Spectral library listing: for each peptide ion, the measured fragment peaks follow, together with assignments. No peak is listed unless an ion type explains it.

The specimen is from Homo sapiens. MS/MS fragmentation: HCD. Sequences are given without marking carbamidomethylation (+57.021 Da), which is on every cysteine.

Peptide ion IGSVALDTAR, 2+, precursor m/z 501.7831
[
143.118/68 = a2
145.061/32 = internal-GS
157.134/25 = internal-AL-CO
158.093/27 = y1-NH3
159.113/231 = internal-SV-CO
171.113/319 = b2
175.119/173 = y1
185.129/32 = internal-AL
187.108/76 = internal-SV
226.119/122 = internal-GSV-H2O
240.135/394 = b3-H2O
244.130/24 = internal-GSV
246.158/28 = y2
258.145/196 = b3
315.166/77 = y6-NH3 2+
339.203/30 = b4-H2O
347.204/519 = y3
410.239/60 = b5-H2O
445.204/27 = y4-NH3
462.231/248 = y4
575.315/497 = y5
646.353/999 = y6
745.421/177 = y7
832.451/188 = y8
871.468/26 = y9-H2O
889.476/318 = y9
]
Conf.: 99%

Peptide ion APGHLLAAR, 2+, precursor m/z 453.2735
[
110.073/296 = imm. H
141.104/270 = a2
158.094/73 = y1-NH3
167.095/57 = internal-GH-CO
169.099/124 = b2
175.121/301 = y1
195.090/194 = internal-GH
208.110/55 = b3-H2O
223.158/127 = internal-HL-CO
229.132/54 = y2-NH3
246.158/78 = y2
251.153/197 = internal-HL
292.143/188 = internal-PGH
300.170/56 = y3-NH3
308.175/107 = internal-GHL
317.197/268 = y3
335.185/73 = a4
340.718/557 = y6 2+
363.183/79 = b4
369.228/183 = y7 2+
405.229/110 = internal-PGHL
417.756/421 = y8 2+
430.282/973 = y4
444.269/61 = precursor-H2O 2+
476.270/84 = b5
543.368/999 = y5
680.427/346 = y6
737.450/671 = y7
834.499/55 = y8
]
Conf.: 99%

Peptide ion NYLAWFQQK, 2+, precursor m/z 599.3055
[
101.071/36 = imm. Q
129.103/66 = y1-H2O
136.076/391 = imm. Y
147.113/53 = y1
159.092/79 = imm. W
250.119/999 = a2
257.125/46 = internal-QQ
257.161/52 = y2-H2O
261.088/39 = b2-NH3
275.171/108 = y2
276.133/47 = internal-FQ
278.114/334 = b2
371.209/46 = internal-LAW
373.184/42 = b3-H2O
374.173/48 = b3-NH3
385.219/112 = y3-H2O
386.204/140 = y3-NH3
391.198/301 = b3
403.231/87 = y3
404.192/38 = internal-FQQ
550.299/257 = y4
736.380/303 = y5
790.390/41 = y6-NH3
807.417/521 = y6
920.500/396 = y7
]
Conf.: 99%